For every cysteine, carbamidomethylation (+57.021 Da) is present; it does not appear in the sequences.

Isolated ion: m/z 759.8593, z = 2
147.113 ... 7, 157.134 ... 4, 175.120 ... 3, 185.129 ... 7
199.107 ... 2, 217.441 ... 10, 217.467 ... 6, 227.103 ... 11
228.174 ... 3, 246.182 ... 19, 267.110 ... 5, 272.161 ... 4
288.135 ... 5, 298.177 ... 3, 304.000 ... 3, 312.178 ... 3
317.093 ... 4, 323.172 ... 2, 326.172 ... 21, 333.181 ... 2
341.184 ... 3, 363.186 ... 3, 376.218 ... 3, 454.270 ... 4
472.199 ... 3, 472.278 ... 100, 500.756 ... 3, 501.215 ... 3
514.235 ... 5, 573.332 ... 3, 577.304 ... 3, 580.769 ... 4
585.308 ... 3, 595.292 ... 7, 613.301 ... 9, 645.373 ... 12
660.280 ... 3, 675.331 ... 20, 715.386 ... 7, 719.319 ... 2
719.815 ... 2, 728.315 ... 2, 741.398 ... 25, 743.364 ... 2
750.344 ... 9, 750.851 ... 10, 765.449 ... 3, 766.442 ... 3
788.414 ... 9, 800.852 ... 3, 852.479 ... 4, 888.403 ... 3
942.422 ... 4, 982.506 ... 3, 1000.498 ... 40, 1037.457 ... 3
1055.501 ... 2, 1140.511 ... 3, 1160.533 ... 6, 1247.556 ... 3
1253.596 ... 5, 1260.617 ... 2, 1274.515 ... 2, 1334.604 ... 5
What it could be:
#1 LASSCPDLPSQTDK, 99%
Elemental formula: C62H103N17O25S
Error: +0.6 ppm
Intensity explained: 32%
Bonds covered: 8 of 13
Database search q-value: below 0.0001
Source protein: Syntaxin-17 (STX17, Q5E9Y2)
Position in protein: 286-299
Organism: Bos taurus
Neutral mass: 1517.704 Da
Residues whose order the peaks leave open: L1-A2, P6-D7, P9-Q11, T12-D13
Annotation: 147.113 (y(1)), 157.134 (a(2)), 185.129 (b(2)), 272.161 (b(3)), 298.177 (int. LPS), 326.172 (int. PDL), 341.184 (b(4)-H2O), 363.186 (y(3)), 500.756 (y(9)++), 501.215 (b(5)-H2O), 580.769 (y(10)++), 675.331 (y(6)), 750.851 (precursor-H2O++), 788.414 (y(7)), 1000.498 (y(9)), 1160.533 (y(10)), 1247.556 (y(11)), 1334.604 (y(12))

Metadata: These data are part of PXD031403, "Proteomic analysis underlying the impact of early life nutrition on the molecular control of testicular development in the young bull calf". organism=Bos taurus. The sample: material: testes parenchyma. The proteins were cleaved with trypsin. Spectra were recorded on Q Exactive using HCD fragmentation.